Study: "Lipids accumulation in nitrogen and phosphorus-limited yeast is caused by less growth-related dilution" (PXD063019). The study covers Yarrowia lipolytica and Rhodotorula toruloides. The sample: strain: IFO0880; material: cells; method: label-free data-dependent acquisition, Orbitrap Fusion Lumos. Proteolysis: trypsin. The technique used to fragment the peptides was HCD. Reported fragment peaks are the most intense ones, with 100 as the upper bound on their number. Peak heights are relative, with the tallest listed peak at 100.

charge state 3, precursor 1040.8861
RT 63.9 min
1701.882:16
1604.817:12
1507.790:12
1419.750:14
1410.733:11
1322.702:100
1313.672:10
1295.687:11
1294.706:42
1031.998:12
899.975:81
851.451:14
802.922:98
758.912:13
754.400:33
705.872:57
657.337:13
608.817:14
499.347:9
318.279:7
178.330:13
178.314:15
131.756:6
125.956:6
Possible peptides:
1. LPSARPSASSASPLPPPPPPPPAPLASSSYAR (0.60)
Neutral mass: 3119.636 Da
Fragment ions:
608.817  y12++
1313.672  y13
657.337  y13++
1410.733  y14
705.872  y14++
1507.790  y15
754.400  y15++
1604.817  y16
802.922  y16++
1701.882  y17
851.451  y17++
899.975  y18++
1322.702  b14
1419.750  b15
758.912  b16++
1295.687  y13-H2O
1294.706  a14